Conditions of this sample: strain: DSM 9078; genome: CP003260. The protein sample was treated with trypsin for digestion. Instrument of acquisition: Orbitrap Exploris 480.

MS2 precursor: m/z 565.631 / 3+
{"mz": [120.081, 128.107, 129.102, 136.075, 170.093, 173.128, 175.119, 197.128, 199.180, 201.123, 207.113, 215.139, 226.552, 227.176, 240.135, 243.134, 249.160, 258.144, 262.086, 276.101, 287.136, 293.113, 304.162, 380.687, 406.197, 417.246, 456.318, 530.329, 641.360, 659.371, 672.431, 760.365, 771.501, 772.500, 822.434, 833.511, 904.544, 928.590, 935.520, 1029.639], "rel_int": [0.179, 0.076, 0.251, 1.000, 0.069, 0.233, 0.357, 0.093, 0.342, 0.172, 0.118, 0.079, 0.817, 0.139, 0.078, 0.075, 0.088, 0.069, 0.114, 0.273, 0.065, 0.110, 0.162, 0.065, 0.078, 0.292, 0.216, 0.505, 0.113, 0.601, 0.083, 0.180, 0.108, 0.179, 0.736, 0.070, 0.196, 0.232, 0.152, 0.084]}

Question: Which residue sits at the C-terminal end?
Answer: It is arginine (R).

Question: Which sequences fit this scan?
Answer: NM(ox)KLQELYELIER
Confidence: confident, 99%

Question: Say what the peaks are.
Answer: [(136.08, "imm Y"), (175.12, "y(1)"), (199.18, "LI-CO internal"), (227.18, "LI internal"), (243.13, "b(4)-H2O++"), (262.09, "b(2)"), (287.14, "y(2)-NH3"), (293.11, "YE internal"), (304.16, "y(2)"), (380.69, "b(6)++"), (406.20, "ELY internal"), (417.25, "y(3)"), (530.33, "y(4)"), (641.36, "y(5)-H2O"), (659.37, "y(5)"), (760.37, "b(6)"), (822.43, "y(6)"), (935.52, "y(7)")]

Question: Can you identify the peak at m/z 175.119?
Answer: What appears at m/z 175.119 is y(1), namely the last residue (R), charge 1+.

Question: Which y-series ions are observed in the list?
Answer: y1, y2, y3, y4, y5, y6 and y7.

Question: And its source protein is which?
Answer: Dipeptidyl aminopeptidase/acylaminoacyl peptidase (Ferpe_1527, H9UDK2), residues 376 to 388.

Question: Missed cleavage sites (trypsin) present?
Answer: The missed-cleavage count is 1, with no cut after K3.